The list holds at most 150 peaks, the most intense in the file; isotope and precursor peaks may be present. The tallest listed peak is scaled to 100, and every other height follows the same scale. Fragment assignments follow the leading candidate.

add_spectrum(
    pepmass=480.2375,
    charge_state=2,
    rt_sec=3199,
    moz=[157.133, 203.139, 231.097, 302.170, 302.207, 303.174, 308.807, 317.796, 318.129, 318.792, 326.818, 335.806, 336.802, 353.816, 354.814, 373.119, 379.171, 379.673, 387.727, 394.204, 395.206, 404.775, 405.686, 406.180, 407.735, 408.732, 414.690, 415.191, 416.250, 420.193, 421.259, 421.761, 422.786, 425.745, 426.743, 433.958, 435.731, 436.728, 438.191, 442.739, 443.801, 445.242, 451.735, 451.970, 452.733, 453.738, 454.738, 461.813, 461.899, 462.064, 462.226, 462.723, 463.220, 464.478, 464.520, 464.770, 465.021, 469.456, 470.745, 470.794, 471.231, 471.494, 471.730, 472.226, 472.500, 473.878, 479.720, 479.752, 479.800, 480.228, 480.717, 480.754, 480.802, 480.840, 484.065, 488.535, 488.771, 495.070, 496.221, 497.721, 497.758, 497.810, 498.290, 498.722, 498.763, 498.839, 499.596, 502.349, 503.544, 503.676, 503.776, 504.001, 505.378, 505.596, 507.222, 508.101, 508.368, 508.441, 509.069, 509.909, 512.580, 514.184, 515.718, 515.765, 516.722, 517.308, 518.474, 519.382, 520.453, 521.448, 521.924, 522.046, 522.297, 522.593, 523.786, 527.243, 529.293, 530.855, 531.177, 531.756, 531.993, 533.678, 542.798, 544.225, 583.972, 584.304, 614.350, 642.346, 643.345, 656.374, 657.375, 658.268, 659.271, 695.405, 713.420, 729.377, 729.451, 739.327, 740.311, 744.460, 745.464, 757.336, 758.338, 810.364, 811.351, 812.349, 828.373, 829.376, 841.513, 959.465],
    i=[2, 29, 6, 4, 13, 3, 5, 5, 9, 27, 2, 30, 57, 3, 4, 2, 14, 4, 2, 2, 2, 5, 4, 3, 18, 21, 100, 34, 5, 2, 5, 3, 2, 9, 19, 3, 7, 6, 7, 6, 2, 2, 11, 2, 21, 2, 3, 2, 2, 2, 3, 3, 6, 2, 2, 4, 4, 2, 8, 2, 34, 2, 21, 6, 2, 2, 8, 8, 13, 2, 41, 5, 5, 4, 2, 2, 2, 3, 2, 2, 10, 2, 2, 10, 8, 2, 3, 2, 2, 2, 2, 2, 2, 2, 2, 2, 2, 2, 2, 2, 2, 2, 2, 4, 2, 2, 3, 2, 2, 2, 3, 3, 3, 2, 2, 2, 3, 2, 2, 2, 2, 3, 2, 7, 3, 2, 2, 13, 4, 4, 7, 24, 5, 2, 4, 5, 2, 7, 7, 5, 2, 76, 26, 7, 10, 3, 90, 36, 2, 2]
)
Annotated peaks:
- 203.139: y2
- 231.097: b2
- 302.207: y3
- 318.129: b3
- 416.250: y4
- 471.231: precursor-H2O^2
- 471.730: precursor-H2O^2+i
- 544.225: b5
- 642.346: y6
- 643.345: y6+i
- 658.268: b6
- 659.271: b6+i
- 729.377: y7
- 739.327: b7-H2O
- 740.311: b7-NH3
- 757.336: b7
- 758.338: b7+i
- 810.364: b8-H2O
- 811.351: b8-NH3
- 812.349: b8-NH3+i
- 828.373: b8
- 829.376: b8+i
- 959.465: precursor
Assignment: TESPENVAL
Probability: 0.99
Modified residues: none
Formula: C40H66N10O17
Calculated monoisotopic mass: 958.4607 Da
Precursor mass error: -0.3 ppm
Intensity explained: 37%
Cleavages seen: 6 of 8
Protein: U3 small nucleolar RNA-associated protein 25 homolog (UTP25, Q68CQ4)
Location: 125-133
Organism: Homo sapiens

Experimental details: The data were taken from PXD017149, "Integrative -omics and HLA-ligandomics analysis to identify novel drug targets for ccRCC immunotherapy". The sample analysed here came from Homo sapiens. Digestion protocol: none (no protease). Spectra were recorded on LTQ Orbitrap using CID fragmentation.